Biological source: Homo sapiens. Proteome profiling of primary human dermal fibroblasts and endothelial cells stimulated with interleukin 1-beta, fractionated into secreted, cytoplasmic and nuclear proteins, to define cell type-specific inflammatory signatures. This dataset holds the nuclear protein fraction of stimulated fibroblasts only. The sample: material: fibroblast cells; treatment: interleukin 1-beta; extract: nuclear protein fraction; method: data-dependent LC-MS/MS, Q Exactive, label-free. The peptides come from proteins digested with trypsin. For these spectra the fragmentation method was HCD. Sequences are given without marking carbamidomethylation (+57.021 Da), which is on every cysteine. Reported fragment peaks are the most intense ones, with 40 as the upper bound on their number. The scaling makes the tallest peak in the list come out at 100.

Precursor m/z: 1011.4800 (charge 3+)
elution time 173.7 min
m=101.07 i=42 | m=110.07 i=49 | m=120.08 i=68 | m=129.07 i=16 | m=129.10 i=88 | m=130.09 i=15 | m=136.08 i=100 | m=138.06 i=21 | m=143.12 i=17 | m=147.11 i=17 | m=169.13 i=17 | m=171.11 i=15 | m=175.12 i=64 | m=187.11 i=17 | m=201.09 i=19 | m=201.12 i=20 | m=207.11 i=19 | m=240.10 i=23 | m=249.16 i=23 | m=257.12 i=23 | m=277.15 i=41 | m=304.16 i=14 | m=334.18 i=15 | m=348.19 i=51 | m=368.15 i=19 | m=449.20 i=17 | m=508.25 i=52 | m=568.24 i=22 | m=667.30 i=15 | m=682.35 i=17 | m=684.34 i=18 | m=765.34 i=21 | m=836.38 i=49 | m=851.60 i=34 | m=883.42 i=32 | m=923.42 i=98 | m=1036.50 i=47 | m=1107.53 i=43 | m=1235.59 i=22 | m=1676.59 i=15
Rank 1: QQGAEAVQAQQ[+0.9840]LAEGASEQALSAQEGFER (unlikely) / QQGAEAVQAQ[+0.9840]QLAEGASEQALSAQEGFER (unlikely) / QQGAEAVQAQQLAEGASEQALSAQEGFER as its M+1 isotope (unlikely)
Neutral mass: 3031.418 Da
Fragment matches (top candidate):
  101.07 a1
  120.08 immonium F
  129.07 int(GA)
  143.12 int(AV-CO)
  171.11 int(AV)
  175.12 y1
  201.09 int(AE)
  201.12 int(LS)
  240.10 b2-NH3
  257.12 b2
  304.16 y2
  368.15 b4-NH3
  508.25 y4
  568.24 b6-NH3
  667.30 b7-NH3
  684.34 b7
  765.34 y6
  836.38 y7
  883.42 b9
  923.42 y8
  1036.50 y9
  1107.53 y10
  1235.59 y11